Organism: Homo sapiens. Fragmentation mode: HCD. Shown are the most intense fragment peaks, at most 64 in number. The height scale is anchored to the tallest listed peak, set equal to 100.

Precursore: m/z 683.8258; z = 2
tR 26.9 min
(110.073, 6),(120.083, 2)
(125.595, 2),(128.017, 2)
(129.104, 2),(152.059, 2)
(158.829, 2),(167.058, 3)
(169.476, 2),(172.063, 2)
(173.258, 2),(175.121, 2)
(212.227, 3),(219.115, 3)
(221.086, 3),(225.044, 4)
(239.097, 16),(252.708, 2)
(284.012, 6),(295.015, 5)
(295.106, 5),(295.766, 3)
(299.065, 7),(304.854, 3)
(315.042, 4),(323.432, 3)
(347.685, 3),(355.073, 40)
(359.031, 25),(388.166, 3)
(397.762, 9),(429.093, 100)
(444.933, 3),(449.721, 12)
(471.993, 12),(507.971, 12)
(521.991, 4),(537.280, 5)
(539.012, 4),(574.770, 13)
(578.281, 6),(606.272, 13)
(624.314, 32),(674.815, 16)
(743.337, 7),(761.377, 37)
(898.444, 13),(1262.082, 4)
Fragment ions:
761.38	y6
624.31	y5
674.82	precursor-H2O++
606.27	b5
574.77	y9++
898.44	y7
449.72	y7++
743.34	b6
578.28	a5
110.07	imm H
537.28	y4
388.17	int(SYH)
219.12	b2
175.12	y1
120.08	imm F
Shortlist:
* AFSYHHSFQSR: 85%
Modified residues: none
Chemical formula: C62H83N19O17
Monoisotopic mass: 1365.6214 Da
Matched intensity: 36%
Bonds covered: 6 of 10
Precursor neutral mass: 1365.637 Da